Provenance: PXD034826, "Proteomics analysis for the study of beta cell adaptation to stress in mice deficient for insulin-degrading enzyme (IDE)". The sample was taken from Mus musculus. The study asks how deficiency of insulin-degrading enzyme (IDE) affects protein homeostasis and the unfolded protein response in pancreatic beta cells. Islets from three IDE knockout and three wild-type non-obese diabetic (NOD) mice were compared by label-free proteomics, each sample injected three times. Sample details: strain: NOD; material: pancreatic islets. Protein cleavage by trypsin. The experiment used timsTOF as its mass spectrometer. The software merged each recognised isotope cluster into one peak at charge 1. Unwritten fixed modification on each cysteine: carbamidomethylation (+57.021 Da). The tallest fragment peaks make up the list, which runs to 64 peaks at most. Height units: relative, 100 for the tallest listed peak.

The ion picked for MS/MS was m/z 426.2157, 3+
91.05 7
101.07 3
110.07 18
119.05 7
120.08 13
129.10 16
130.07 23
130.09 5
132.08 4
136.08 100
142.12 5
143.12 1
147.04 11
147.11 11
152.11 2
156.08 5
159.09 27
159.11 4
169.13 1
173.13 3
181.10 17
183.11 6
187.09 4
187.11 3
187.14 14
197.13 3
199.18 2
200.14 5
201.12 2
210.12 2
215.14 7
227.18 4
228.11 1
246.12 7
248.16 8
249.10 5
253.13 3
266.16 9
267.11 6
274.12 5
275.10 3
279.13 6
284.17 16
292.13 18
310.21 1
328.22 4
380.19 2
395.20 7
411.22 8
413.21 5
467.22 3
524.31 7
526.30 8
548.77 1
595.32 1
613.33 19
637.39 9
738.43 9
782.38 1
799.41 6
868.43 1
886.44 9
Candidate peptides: {"YQVSWSLEHK": "99%"}
Theoretical neutral mass: 1275.6248 Da
Mass error: +0.4 ppm
Explained intensity: 61%
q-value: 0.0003
Measured neutral mass: 1275.625 Da
Order not fixed by the main ion series: Y1-Q2
Peak identities:
147.11 → y1
284.17 → y2
413.21 → y3
526.30 → y4
613.33 → y5
799.41 → y6
886.44 → y7
292.13 → b2
129.10 → y1-H2O
130.09 → y1-NH3
266.16 → y2-H2O
395.20 → y3-H2O
595.32 → y5-H2O
782.38 → y6-NH3
868.43 → y7-H2O
548.77 → y9-NH3++
274.12 → b2-H2O
275.10 → b2-NH3
159.11 → int. VS-CO
173.13 → int. SL-CO
183.11 → int. SL-H2O
187.11 → int. VS
201.12 → int. SL
249.10 → int. EH-H2O
267.11 → int. EH
380.19 → int. LEH
467.22 → int. SLEH
101.07 → immonium Q
110.07 → immonium H
136.08 → immonium Y
159.09 → immonium W